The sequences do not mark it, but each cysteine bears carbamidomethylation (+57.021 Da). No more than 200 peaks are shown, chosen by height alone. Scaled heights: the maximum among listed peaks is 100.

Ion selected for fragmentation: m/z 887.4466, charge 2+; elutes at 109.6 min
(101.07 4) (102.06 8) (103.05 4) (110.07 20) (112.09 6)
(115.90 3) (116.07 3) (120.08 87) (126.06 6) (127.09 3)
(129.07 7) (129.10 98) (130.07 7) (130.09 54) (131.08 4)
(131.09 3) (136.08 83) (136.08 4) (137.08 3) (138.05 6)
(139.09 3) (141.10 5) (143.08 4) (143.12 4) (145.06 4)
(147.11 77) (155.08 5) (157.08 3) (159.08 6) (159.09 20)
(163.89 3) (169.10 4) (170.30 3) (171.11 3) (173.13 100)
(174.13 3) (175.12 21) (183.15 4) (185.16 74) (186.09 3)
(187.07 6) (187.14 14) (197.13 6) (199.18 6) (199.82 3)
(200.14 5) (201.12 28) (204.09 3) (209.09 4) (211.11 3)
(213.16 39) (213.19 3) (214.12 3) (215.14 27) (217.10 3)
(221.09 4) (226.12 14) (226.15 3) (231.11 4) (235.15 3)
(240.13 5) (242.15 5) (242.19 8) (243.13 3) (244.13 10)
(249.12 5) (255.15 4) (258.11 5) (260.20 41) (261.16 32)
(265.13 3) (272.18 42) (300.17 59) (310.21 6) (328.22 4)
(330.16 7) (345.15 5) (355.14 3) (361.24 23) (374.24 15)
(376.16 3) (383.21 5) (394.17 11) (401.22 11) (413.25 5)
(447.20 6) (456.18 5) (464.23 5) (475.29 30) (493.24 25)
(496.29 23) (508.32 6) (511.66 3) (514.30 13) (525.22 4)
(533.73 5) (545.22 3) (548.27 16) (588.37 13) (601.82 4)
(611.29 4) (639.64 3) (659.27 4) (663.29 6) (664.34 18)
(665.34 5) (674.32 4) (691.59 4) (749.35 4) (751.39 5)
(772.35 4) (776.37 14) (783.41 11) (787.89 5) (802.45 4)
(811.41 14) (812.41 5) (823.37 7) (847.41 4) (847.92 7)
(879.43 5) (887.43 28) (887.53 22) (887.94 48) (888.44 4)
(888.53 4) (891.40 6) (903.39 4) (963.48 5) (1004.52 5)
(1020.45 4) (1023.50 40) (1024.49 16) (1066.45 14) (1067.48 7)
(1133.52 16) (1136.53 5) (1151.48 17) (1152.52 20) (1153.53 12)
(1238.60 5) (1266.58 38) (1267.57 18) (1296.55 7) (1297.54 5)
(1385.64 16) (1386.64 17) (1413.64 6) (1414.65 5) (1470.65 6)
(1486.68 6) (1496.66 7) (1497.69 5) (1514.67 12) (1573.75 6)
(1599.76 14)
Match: SIYGSRFPDENFTLK (confidence 0.90)
Formula: C81H120N20O25 | Theoretical neutral mass: 1772.8733 Da | Error: +3.0 ppm | Residues whose order the peaks leave open: S1-I2, Y3-R6, P8-D9
Fragment annotation: 147.11 -> y1, 260.20 -> y2, 361.24 -> y3, 508.32 -> y4, 751.39 -> y6, 963.48 -> y8, 1573.75 -> y13, 201.12 -> b2, 664.34 -> b6, 811.41 -> b7, 1023.50 -> b9, 1152.52 -> b10, 1266.58 -> b11, 1413.64 -> b12, 1514.67 -> b13, 129.10 -> y1-H2O, 130.09 -> y1-NH3, 242.19 -> y2-H2O, 1496.66 -> b13-H2O, 1497.69 -> b13-NH3, 749.35 -> b13-NH3^2+, 173.13 -> a2, 783.41 -> a7, 1385.64 -> a12, 1486.68 -> a13, 102.06 -> Imm-E, 112.09 -> Imm-R-NH3, 120.08 -> Imm-F, 136.08 -> Imm-Y, 131.09 -> y1-NH3 iso1, 137.08 -> Imm-Y iso1, 174.13 -> a2 iso1, 665.34 -> b6 iso1, 812.41 -> b7 iso1, 1153.53 -> b10 iso1, 1386.64 -> a12 iso1, 1414.65 -> b12 iso1

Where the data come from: The sample originates from Homo sapiens. Fragmented by HCD.